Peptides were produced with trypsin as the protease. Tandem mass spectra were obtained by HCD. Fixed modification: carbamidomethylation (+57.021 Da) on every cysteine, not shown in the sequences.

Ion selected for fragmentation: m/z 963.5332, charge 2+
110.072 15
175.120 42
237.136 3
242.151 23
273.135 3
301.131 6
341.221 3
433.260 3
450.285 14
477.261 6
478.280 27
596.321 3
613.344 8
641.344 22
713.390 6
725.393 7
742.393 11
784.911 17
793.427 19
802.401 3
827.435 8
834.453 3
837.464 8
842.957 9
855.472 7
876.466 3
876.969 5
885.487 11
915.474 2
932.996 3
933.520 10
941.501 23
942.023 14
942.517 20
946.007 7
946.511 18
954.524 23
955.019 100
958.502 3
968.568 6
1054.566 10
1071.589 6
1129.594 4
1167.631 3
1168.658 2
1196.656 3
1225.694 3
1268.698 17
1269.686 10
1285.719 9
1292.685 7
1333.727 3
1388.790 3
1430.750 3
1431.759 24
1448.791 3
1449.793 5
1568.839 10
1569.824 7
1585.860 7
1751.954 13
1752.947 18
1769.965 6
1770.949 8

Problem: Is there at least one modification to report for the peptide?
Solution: Nope.

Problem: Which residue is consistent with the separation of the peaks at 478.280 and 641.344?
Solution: The difference is 163.064, which corresponds to tyrosine (Y), residue mass 163.063.

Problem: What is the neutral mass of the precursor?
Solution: That works out to 1925.052 Da: (m/z − 1.00728) × 2.

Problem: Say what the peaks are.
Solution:
* 175.120 = y1
* 958.502 = y7
* 1071.589 = y8
* 1285.719 = y10
* 1448.791 = y11
* 1585.860 = y12
* 793.427 = y12 2+
* 842.957 = y13 2+
* 242.151 = b3
* 341.221 = b4
* 478.280 = b5
* 641.344 = b6
* 742.393 = b7
* 855.472 = b8
* 968.568 = b9
* 1196.656 = b11
* 1751.954 = b15
* 876.466 = b15 2+
* 477.261 = y3-NH3
* 713.390 = y5-NH3
* 827.435 = y6-NH3
* 1054.566 = y8-NH3
* 1268.698 = y10-NH3
* 1431.759 = y11-NH3
* 784.911 = y12-NH3 2+
* 834.453 = y13-NH3 2+
* 837.464 = b8-H2O
* 450.285 = a5
* 1168.658 = a11
* 954.524 = precursor-H2O 2+
* 955.019 = precursor-NH3 2+
* 237.136 = VH internal
* 273.135 = HY-CO internal
* 301.131 = HY internal
* 110.072 = imm. H
* 876.969 = b15 2+ isotope
* 1449.793 = y11 isotope
* 1752.947 = b15 isotope

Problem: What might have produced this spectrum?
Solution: GAIVHYTILNNHVYRR
Match confidence: 99%

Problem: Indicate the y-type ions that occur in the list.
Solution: y1, y7, y8, y10, y11, y12 and y13.